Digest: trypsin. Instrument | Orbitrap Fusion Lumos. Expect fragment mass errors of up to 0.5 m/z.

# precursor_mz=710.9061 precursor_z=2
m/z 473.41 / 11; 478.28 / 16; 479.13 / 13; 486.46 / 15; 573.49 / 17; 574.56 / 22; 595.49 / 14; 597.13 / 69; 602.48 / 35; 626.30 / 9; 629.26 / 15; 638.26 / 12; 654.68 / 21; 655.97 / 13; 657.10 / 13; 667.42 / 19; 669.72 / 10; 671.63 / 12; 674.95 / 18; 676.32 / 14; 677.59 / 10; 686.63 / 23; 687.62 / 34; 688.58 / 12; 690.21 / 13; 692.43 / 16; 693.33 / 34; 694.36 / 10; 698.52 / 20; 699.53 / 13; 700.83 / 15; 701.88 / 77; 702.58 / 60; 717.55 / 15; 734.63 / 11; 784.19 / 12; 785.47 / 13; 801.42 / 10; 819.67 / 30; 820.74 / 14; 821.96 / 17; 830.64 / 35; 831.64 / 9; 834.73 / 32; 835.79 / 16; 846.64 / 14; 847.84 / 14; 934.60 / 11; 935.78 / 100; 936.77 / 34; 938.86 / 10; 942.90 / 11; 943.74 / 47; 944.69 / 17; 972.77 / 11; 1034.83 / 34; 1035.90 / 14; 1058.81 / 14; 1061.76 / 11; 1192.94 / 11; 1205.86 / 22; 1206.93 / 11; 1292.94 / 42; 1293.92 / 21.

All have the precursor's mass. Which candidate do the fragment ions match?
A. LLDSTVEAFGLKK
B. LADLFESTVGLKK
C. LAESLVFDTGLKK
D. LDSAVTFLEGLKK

D

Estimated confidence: 99%
Assignments: 574.56 y5+ | 687.62 y6+ | 834.73 y7+ | 935.78 y8+ | 1034.83 y9+ | 1192.94 y11+ | 597.13 y11++ | 654.68 y12++ | 486.46 b5+ | 734.63 b7+ | 819.67 a8+ | 701.88 p-H2O++ | 688.58 y6+ 13C | 835.79 y7+ 13C | 936.77 y8+ 13C | 1035.90 y9+ 13C